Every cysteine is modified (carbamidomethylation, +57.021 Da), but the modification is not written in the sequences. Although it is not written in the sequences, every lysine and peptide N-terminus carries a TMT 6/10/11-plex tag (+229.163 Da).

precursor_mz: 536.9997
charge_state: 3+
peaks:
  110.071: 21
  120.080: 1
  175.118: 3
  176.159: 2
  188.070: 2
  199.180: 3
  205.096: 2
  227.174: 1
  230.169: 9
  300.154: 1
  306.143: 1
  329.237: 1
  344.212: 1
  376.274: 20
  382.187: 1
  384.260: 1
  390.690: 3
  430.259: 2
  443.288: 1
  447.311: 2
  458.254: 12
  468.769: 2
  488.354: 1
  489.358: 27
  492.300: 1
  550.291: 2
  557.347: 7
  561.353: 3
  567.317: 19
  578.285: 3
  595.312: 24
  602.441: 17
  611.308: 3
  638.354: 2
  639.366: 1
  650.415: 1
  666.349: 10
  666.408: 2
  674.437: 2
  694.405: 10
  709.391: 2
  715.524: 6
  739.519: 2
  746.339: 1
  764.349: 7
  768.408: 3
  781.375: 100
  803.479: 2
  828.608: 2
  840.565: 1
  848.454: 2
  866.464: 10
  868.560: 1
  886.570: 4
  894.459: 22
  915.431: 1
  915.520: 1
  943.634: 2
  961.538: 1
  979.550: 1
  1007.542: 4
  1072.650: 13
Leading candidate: NNHADLLILK, 99%
Chemical formula: C67[13C]8H127N17[15N]2O19
Calculated monoisotopic mass: 1607.9765 Da
Mass error: +0.5 ppm
Intensity explained: 79%
Bonds covered: 9 of 9
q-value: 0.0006
Protein: 26S proteasome non-ATPase regulatory subunit 1 (NEMVEDRAFT_v1g193603, A7SUA4)
Protein positions: 355-364
Species: Nematostella vectensis
Observed mass: 1607.977 Da
Residues the ladder does not order: none
Labelled peaks: 376.27 -> y1 | 489.36 -> y2 | 602.44 -> y3 | 715.52 -> y4 | 828.61 -> y5 | 943.63 -> y6 | 344.21 -> b1 | 458.25 -> b2 | 595.31 -> b3 | 666.35 -> b4 | 781.38 -> b5 | 894.46 -> b6 | 1007.54 -> b7 | 578.29 -> b3-17 | 764.35 -> b5-17 | 382.19 -> b5-18^2+ | 430.26 -> a2 | 567.32 -> a3 | 638.35 -> a4 | 866.46 -> a6 | 979.55 -> a7 | 199.18 -> LL-28 internal | 227.17 -> LL internal | 300.15 -> ADL internal | 110.07 -> immonium H | 230.17 -> whole tag

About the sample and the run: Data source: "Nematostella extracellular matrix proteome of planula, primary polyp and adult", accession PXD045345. Biological source: Nematostella vectensis. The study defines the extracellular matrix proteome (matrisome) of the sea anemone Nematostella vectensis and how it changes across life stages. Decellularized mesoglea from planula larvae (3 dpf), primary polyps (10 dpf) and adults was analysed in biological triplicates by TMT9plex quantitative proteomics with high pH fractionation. Conditions of this sample: material: decellularized mesoglea (extracellular matrix). Digested with trypsin. Instrument = Q Exactive.